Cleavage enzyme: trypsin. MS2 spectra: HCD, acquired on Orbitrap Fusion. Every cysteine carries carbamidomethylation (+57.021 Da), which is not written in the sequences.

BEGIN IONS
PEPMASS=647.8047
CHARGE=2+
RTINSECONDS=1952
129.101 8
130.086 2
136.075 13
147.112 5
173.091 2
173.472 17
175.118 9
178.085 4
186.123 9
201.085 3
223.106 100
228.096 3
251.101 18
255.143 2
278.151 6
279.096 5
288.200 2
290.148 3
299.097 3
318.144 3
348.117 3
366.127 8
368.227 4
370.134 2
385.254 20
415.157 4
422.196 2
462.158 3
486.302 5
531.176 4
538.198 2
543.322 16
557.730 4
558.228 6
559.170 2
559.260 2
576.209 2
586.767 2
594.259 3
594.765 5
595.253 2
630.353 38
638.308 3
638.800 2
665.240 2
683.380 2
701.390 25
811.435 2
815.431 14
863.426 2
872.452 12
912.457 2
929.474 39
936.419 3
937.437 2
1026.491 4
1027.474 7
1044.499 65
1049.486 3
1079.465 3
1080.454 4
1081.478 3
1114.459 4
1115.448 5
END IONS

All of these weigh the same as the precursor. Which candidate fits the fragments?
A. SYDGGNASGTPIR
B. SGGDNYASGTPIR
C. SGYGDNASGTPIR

Option A: SYDGGNASGTPIR. Matched b and y fragment ions: 13 for A, 8 for B and 9 for C.

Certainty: almost certain
Fragment assignments: immonium Y 136.08, y1 175.12, a2 223.11, b2 251.10, internal-YD 279.10, y2 288.20, b3-H2O 348.12, b3 366.13, y3-NH3 368.23, y3 385.25, b5-H2O 462.16, y4 486.30, y5 543.32, y6 630.35, precursor-H2O^2 638.80, y7-H2O 683.38, y7 701.39, y8 815.43, y9 872.45, y10 929.47, y11-H2O 1026.49, y11-NH3 1027.47, y11 1044.50